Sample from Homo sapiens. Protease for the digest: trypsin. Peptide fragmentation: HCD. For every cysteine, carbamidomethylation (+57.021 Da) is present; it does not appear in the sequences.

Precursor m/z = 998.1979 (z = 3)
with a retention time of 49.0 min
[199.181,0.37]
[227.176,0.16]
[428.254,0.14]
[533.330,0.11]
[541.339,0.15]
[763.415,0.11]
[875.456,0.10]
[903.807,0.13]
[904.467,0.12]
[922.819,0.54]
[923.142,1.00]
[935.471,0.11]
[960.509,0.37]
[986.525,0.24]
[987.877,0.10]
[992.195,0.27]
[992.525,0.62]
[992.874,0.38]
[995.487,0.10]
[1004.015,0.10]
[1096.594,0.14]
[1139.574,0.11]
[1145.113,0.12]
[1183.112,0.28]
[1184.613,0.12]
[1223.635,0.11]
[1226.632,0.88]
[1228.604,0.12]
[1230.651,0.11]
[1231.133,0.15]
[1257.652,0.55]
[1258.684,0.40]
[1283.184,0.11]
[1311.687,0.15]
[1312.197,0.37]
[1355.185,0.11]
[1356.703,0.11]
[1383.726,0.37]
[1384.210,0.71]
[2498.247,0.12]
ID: ILGSGISSSSVLHGMVFKKETEGDVTSVK
ID confidence: fairly confident, 90%
Alternative assignments: n/a
Formula: C130H218N34O44S | Source protein: T-complex protein 1 subunit theta (CCT8, P50990) | Residues: 207-235 | Protein's organism: Homo sapiens | Order not shown by the fragments: S9-V16, F17-E20, T21-D24, V25-K29
Assigned peaks:
[199.181,0.37] (a2)
[227.176,0.16] (b2)
[428.254,0.14] (b5)
[533.330,0.11] (y5)
[541.339,0.15] (b6)
[763.415,0.11] (b16(2+))
[875.456,0.10] (?)
[903.807,0.13] (y26(3+))
[904.467,0.12] (?)
[922.819,0.54] (?)
[923.142,1.00] (?)
[935.471,0.11] (y9)
[960.509,0.37] (y28(3+))
[986.525,0.24] (?)
[987.877,0.10] (?)
[992.195,0.27] (precursor-H2O(3+))
[992.525,0.62] (precursor-NH3(3+))
[992.874,0.38] (?)
[995.487,0.10] (?)
[1004.015,0.10] (?)
[1096.594,0.14] (?)
[1139.574,0.11] (y21(2+))
[1145.113,0.12] (?)
[1183.112,0.28] (y22(2+))
[1184.613,0.12] (?)
[1223.635,0.11] (?)
[1226.632,0.88] (y23(2+))
[1228.604,0.12] (?)
[1230.651,0.11] (b24(2+))
[1231.133,0.15] (?)
[1257.652,0.55] (?)
[1258.684,0.40] (?)
[1283.184,0.11] (y24(2+))
[1311.687,0.15] (y25(2+))
[1312.197,0.37] (y25(2+) 13C)
[1355.185,0.11] (y26(2+))
[1356.703,0.11] (?)
[1383.726,0.37] (y27(2+))
[1384.210,0.71] (?)
[2498.247,0.12] (?)